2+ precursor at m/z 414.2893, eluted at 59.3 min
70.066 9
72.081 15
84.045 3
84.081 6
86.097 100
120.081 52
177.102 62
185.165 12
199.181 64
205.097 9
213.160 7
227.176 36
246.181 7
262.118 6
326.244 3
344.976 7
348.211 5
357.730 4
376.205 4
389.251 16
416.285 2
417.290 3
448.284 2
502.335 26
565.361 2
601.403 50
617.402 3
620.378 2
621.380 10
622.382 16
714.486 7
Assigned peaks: 389.251 [y3 +LTR] | 502.335 [y4 +L] | 601.403 [y5 +V] | 714.486 [y6 +L] | 227.176 [b2 +LL] | 326.244 [b3 +V] | 199.181 [a2] | 185.165 [internal-LV-CO] | 213.160 [internal-LV] | 72.081 [imm(V)] | 86.097 [imm(L/I)]
Likeliest peptide: LLVLLTR
Confidence: 90%
Also possible: none
Modifications: none
Molecular formula: C39H74N10O9
Share of listed intensity explained: 61%
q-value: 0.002
Observed mass: 826.564 Da

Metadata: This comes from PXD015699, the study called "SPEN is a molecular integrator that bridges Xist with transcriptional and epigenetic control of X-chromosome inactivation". The material is from Mus musculus. Sample details: material: nuclear extract; extract: GFP-trap immunoprecipitate. Protease for the digest: trypsin. Setup: Q Exactive HF-X, HCD.